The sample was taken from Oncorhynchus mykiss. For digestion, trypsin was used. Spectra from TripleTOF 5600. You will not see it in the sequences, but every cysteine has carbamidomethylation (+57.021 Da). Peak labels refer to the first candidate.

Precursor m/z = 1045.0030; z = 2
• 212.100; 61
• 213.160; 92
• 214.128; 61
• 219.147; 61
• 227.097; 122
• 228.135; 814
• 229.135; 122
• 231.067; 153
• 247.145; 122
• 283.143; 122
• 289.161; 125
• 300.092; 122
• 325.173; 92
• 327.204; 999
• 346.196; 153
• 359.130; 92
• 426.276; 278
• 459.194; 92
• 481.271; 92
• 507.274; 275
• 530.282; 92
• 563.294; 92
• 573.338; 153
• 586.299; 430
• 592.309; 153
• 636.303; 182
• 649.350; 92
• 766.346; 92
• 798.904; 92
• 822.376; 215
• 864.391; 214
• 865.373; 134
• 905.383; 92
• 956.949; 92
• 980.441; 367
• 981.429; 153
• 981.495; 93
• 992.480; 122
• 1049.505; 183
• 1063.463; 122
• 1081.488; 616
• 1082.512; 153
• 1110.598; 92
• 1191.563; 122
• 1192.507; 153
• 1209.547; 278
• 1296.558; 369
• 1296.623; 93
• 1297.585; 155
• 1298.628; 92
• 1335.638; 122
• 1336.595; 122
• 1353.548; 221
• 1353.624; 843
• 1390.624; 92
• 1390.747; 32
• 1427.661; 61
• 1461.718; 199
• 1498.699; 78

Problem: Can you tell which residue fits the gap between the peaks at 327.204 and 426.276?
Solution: The distance between the peaks is 99.072, which fits the residue mass of valine (V), 99.068.

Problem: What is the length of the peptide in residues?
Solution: Its length is 19 residues.

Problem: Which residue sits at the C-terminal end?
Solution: Arginine (R)

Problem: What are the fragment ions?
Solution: 289.161 is y2 +NR | 507.274 is y4 +FA | 636.303 is y5 +E | 822.376 is y7 +GE | 980.441 is y9 +GT | 1081.488 is y10 +T | 1209.547 is y11 +Q | 1296.558 is y12 +S | 1353.624 is y13 +G | 228.135 is b2 +NI | 327.204 is b3 +V | 426.276 is b4 +V | 573.338 is b5 +F | 1063.463 is y10-H2O | 1192.507 is y11-NH3 | 1336.595 is y13-NH3 | 213.160 is IV internal | 219.147 is VF-CO internal | 247.145 is VF internal

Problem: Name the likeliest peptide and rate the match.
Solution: NIVVFYGSQTGTGEEFANR
Confidence in the match: 0.99
Not ruled out: none close

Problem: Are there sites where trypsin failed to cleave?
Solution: No missed cleavages.

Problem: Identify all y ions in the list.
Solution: y2, y4, y5, y7, y9, y10, y11, y12 and y13.

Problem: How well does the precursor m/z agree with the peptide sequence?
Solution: The error is +0.1 ppm, given a calculated m/z of 1045.0029.